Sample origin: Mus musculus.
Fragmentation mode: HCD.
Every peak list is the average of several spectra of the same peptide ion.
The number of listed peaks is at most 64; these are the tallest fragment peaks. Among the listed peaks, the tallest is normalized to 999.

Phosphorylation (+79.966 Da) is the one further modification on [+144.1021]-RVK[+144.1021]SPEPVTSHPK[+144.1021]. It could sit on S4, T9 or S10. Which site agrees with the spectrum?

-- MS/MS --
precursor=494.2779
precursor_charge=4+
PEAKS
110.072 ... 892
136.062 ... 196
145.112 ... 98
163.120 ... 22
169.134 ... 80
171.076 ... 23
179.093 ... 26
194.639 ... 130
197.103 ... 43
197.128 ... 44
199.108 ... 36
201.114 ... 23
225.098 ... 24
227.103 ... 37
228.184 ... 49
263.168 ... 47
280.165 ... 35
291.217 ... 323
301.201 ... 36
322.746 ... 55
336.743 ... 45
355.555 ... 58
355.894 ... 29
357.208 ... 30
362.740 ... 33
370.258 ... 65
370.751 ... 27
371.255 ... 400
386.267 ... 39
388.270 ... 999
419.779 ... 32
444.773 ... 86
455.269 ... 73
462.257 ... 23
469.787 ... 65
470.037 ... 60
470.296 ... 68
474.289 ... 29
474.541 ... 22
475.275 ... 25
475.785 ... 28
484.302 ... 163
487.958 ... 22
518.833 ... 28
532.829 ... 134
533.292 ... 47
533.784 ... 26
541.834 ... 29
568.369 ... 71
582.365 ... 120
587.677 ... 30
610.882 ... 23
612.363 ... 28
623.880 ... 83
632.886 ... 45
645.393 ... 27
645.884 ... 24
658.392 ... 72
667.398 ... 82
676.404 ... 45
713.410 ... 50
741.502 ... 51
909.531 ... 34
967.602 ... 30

Judged by y7++ at 455.269, b6++ at 533.292 and y5 at 713.410, the fit is to S4 and not to T9. The assignment to S4 agrees with y7++ at 455.269, b6++ at 533.292 and y5 at 713.410, while the assignment to S10 does not. The site of modification is S4; the peptide is [+144.1021]-RVK[+144.1021]S[+79.9663]PEPVTSHPK[+144.1021].

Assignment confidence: 0.99
Fragment ions: Imm-H 110.072, cleaved tag 145.112, int PV-CO 169.134, y2++ 194.639, int SH-CO 197.103, int PV 197.128, int PE-CO 199.108, int SH 225.098, int PE 227.103, y3++ 263.168, y1 291.217, b3++ 336.743, y5++ 357.208, y2-H2O 370.258, y2 388.270, b5-H3PO4++ 419.779, y7++ 455.269, precursor-H3PO4++++ 469.787, precursor-H3PO4++++ isotope 470.037, precursor-H3PO4++++ 2nd isotope 470.296, b6-H3PO4++ 484.302, b7-H3PO4++ 532.829, b6++ 533.292, b8-H3PO4++ 582.365, y4 612.363, b9-H3PO4++ 632.886, b10-H3PO4++ 676.404, y5 713.410, b4-H3PO4 741.502, y7 909.531, b6-H3PO4 967.602